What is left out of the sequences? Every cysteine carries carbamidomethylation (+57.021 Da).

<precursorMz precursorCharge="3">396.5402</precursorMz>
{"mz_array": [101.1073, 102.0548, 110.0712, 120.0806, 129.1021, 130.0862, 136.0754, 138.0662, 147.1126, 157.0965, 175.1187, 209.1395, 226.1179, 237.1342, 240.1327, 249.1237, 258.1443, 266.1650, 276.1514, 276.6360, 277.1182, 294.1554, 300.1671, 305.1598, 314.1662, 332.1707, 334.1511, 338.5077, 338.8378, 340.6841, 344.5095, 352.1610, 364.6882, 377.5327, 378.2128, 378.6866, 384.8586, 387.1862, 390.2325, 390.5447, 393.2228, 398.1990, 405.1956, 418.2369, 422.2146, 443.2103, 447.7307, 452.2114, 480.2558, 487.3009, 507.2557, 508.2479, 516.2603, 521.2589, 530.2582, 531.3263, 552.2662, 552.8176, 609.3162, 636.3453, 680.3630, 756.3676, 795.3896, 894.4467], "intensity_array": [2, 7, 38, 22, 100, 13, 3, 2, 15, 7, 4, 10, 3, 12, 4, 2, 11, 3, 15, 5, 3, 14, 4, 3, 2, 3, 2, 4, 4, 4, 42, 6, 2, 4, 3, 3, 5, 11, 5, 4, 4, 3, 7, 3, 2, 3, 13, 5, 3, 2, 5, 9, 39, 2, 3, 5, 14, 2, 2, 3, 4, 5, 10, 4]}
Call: GVHVDKFEEK [99%]
Calculated mass: 1186.5982 Da
Precursor mass error: +0.4 ppm
Matched intensity: 84%
Bond coverage: 9 of 9
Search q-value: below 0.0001
Fragment annotation:
ion	m/z
Imm-K	101.1073
Imm-E	102.0548
Imm-H	110.0712
Imm-F	120.0806
a2	129.1021
y1-NH3	130.0862
y1	147.1126
b2	157.0965
internal VH-CO	209.1395
internal VH	237.1342
internal FE-CO	249.1237
y2-H2O	258.1443
a3	266.1650
y2	276.1514
y4++	276.6360
internal FE	277.1182
b3	294.1554
y5-NH3++	332.1707
y5++	340.6841
y8+++	344.5095
internal HVD	352.1610
y9+++	377.5327
y3-H2O	387.1862
b4	393.2228
y6++	398.1990
y3	405.1956
y7++	447.7307
a5	480.2558
y8-H2O++	507.2557
b5	508.2479
y8++	516.2603
b9++	521.2589
y4	552.2662
b6	636.3453
y5	680.3630
y6	795.3896
y7	894.4467

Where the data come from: Proteins were cut into peptides with trypsin. Instrument: Orbitrap Exploris 480; fragmentation: HCD.